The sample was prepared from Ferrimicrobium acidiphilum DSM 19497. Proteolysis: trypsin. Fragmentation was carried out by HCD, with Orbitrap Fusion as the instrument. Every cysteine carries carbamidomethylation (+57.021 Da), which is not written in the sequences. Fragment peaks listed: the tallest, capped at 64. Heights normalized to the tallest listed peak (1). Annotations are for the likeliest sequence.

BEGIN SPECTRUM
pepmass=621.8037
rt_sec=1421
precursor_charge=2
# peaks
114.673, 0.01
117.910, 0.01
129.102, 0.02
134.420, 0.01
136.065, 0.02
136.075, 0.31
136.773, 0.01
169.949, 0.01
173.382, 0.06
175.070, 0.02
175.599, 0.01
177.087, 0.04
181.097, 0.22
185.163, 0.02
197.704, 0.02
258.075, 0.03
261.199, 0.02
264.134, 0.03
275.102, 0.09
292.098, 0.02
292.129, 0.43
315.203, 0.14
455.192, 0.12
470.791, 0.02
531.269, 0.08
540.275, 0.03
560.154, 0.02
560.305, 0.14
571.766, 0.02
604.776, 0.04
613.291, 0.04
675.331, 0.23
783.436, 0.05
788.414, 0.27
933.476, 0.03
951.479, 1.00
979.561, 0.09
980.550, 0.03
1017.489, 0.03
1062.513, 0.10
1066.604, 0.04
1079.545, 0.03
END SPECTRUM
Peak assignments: 315.203 y3 +PAK, 560.305 y6 +GST, 675.331 y7 +D, 788.414 y8 +L, 951.479 y9 +Y, 1079.545 y10 +Q, 540.275 y10++, 292.129 b2 +YQ, 455.192 b3 +Y, 129.102 y1-H2O, 933.476 y9-H2O, 1062.513 y10-NH3, 531.269 y10-H2O++, 275.102 b2-NH3, 264.134 a2, 613.291 precursor-NH3++, 136.075 immonium Y
First choice: YQYLDGSTPAK (0.99)
Mods: none
Precursor mass error: +0.0 ppm
Explained intensity: 78%
Bonds covered: 6 of 10
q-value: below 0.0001
Protein: RNA polymerase-associated protein RapA (rapA, A0A0D8FVN3)
Protein positions: 1207-1217
Taxon: Ferrimicrobium acidiphilum
Precursor neutral mass: 1241.593 Da